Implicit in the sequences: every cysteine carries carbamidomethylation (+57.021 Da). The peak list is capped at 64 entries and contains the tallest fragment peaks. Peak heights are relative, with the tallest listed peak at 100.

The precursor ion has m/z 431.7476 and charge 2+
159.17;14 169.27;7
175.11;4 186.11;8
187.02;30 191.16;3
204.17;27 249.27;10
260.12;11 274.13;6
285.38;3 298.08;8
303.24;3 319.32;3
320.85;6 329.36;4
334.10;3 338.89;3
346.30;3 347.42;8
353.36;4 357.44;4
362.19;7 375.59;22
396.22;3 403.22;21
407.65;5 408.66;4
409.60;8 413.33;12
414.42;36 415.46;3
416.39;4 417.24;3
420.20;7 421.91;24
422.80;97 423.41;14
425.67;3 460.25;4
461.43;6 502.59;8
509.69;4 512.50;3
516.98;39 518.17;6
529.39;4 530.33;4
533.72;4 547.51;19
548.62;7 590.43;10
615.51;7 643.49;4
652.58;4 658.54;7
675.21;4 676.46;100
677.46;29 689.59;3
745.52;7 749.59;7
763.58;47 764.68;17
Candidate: no reliable match

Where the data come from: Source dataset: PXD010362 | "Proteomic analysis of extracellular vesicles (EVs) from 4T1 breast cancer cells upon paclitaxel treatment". Sample organism: Mus musculus. Experimental condition: strain: 4T1; material: extracellular vesicles; treatment: paclitaxel; time: 72 h; medium: EV-depleted medium with 5% FBS. Which instrument? LTQ Orbitrap Elite. Fragment m/z values are accurate only to about 0.5.